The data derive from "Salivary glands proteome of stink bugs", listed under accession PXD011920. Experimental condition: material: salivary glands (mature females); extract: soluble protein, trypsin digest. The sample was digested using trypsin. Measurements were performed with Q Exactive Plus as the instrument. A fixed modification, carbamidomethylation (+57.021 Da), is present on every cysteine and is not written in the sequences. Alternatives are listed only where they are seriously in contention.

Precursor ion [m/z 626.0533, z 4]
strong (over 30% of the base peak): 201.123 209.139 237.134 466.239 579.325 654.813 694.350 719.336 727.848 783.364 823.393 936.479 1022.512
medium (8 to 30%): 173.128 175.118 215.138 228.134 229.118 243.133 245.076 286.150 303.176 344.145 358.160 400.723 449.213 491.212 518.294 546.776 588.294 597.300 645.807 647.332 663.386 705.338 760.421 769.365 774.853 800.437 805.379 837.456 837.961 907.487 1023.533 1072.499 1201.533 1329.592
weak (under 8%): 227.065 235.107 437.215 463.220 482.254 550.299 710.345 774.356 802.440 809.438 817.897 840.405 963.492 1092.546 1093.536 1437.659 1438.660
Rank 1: HVAELLHYETDEQLEDLYQR - 99%
Elemental formula: C110H165N29O38; Calculated mass: 2500.1870 Da; Share of listed intensity explained: 73%; Cleavages seen: 17 of 19; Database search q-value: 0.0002; Measured neutral mass: 2500.184 Da
Fragment assignments:
y1: 175.118
int(DL-CO): 201.123
a2: 209.139
int(EL-CO): 215.138
int(DE-H2O): 227.065
int(DL): 229.118
b2: 237.134
int(EL): 243.133
int(DE): 245.076
y2-NH3: 286.150
y2: 303.176
int(LED): 358.160
b7++: 400.723
b4: 437.215
y3-NH3: 449.213
y3: 466.239
b8++: 482.254
b9++: 546.776
b5: 550.299
y4: 579.325
b10-H2O++: 588.294
b10++: 597.300
b11-H2O++: 645.807
b11++: 654.813
b6: 663.386
y5: 694.350
y11++: 705.338
b12++: 719.336
b13-H2O++: 774.356
b13-NH3++: 774.853
b13++: 783.364
b7: 800.437
y6-H2O: 805.379
y6: 823.393
y7: 936.479
b8: 963.492
b9: 1092.546
b12: 1437.659
b12 isotope: 1438.660